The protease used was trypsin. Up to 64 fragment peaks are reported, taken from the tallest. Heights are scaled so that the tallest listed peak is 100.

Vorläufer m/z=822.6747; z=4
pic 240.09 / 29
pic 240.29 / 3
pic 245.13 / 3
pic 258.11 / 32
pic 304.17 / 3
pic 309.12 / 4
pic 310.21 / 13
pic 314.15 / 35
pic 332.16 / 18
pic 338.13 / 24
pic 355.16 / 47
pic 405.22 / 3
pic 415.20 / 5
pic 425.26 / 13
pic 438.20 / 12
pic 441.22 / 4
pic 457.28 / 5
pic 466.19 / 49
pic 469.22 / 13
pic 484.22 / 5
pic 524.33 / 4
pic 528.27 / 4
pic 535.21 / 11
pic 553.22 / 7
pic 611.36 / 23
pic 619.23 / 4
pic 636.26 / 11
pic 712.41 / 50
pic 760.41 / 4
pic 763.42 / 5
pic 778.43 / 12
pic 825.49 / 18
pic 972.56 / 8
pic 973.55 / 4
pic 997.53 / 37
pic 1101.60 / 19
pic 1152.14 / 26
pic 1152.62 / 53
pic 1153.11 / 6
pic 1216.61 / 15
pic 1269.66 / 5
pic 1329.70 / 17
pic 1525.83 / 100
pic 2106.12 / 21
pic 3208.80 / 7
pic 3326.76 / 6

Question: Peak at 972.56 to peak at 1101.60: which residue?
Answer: The gap equals 129.04 and corresponds to glutamate (E), which has a residue mass of 129.04.

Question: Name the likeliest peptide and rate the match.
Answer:
- (pyro)-QPEQSTPSFPVLPFSHPVLDEFLTSVHLR | 0.99

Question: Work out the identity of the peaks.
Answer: 240.09 EQ-H2O internal; 245.13 FP internal; 258.11 EQ internal; 310.21 PVL internal; 314.15 PSF-H2O internal; 332.16 PSF internal; 338.13 b3; 355.16 PEQ internal; 425.26 y3; 438.20 a4; 457.28 FPVL internal; 466.19 b4; 469.22 PFSH internal; 524.33 y4; 535.21 b5-H2O; 553.22 b5; 611.36 y5; 636.26 b6-H2O; 712.41 y6; 763.42 y13++; 825.49 y7; 972.56 y8; 997.53 y17++; 1101.60 y9; 1152.14 y20++; 1329.70 y11; 1525.83 y13

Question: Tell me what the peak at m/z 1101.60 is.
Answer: The peak at m/z 1101.60 is the ion y9, which here means the last 9 residues (EFLTSVHLR), charge 1+.